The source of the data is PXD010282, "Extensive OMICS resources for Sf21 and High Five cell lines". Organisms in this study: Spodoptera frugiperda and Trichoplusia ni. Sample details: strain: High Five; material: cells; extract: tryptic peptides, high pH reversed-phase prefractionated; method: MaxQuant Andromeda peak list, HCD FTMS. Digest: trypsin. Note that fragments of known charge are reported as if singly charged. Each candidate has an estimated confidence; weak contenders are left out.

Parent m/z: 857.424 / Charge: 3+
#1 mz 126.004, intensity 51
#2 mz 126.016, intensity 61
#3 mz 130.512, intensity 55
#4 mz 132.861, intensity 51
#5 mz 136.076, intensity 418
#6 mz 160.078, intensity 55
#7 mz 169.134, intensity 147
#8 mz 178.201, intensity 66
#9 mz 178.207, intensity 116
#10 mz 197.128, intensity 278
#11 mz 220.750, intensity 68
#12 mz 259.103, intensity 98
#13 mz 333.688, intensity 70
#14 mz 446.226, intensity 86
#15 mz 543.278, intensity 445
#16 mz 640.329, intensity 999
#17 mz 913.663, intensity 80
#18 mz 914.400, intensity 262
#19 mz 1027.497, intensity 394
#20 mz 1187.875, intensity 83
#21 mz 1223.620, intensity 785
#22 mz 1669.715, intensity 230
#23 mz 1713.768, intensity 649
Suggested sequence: SNGLGPVLSGNTSYPVINC(cam)PPPSDK [0.90]
Modified residues: carbamidomethylation on C19
Matched intensity: 71%
Bonds covered: 7 of 24
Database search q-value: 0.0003
Observed mass: 2569.250 Da
Identified fragments:
640.329,y6
1223.620,y11
543.278,y5
136.076,imm. Y
1027.497,y9
197.128,internal-PV
914.400,y8
169.134,internal-PV-CO
259.103,b3
446.226,y4